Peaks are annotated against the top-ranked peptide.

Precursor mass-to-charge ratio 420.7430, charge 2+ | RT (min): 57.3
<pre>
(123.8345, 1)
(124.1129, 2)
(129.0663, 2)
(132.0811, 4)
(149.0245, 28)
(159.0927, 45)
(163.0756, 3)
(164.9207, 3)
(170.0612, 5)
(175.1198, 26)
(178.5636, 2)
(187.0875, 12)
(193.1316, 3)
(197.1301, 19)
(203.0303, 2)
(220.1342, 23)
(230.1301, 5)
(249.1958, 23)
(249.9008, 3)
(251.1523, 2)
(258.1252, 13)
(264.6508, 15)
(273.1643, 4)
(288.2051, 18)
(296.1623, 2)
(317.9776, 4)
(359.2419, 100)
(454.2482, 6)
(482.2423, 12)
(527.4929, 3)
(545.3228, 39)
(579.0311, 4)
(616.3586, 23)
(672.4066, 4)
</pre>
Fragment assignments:
  175.1198 y1 +R
  288.2051 y2 +L
  359.2419 y3 +A
  545.3228 y4 +W
  273.1643 y4(2+)
  616.3586 y5 +A
  296.1623 b3 +[Gln->pyro-Glu]-QIA
  482.2423 b4 +W
  264.6508 y4-17(2+)
  197.1301 a2
  454.2482 a4
  230.1301 internal AW-28
  258.1252 internal AW
  159.0927 imm. W
Putative IDs:
1) [Gln->pyro-Glu]-QIAWALR | 0.99
Mods: cyclisation to pyroglutamate on the N-terminus
Elemental formula: C40H61N11O9
Calculated monoisotopic mass: 839.4654 Da
Precursor error: +7.2 ppm
Measured neutral mass: 839.471 Da
Order taken from the database: Q1-I2

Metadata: Sampled organism(s): Homo sapiens. Protein digestion was performed with trypsin. Ions fragmented via HCD.